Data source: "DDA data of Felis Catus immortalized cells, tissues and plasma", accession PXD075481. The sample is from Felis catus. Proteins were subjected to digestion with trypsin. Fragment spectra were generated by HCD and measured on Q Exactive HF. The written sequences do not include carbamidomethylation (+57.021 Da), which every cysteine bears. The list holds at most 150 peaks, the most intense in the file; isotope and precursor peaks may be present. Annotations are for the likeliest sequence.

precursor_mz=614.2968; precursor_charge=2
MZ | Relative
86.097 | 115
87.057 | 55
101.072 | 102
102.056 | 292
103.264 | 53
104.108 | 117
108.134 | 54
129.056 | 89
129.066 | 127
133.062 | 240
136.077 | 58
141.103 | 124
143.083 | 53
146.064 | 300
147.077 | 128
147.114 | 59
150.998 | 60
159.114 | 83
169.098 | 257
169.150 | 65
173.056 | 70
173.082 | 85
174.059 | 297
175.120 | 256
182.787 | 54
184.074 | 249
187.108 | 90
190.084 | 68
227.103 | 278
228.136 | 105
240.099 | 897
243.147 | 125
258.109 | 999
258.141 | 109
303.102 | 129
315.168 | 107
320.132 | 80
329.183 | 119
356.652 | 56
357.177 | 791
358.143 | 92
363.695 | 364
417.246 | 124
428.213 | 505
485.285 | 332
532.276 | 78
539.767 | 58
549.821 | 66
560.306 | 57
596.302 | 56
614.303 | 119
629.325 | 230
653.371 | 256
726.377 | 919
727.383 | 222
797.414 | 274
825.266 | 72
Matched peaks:
175.120,y1
417.246,y3
532.276,y4
629.325,y5
315.168,y5++
726.377,y6
363.695,y6++
797.414,y7
174.059,b1
303.102,b2
146.064,a1
86.097,L/I immonium
101.072,Q immonium
102.056,E immonium
727.383,y6 isotope
Match: (+42.01)-MEQAPPDLER, 99%
Molecular formula: C51H82N14O19S
Mass error: +15.4 ppm
Intensity explained: 34%
Bond coverage: 8 of 9
Observed mass: 1226.579 Da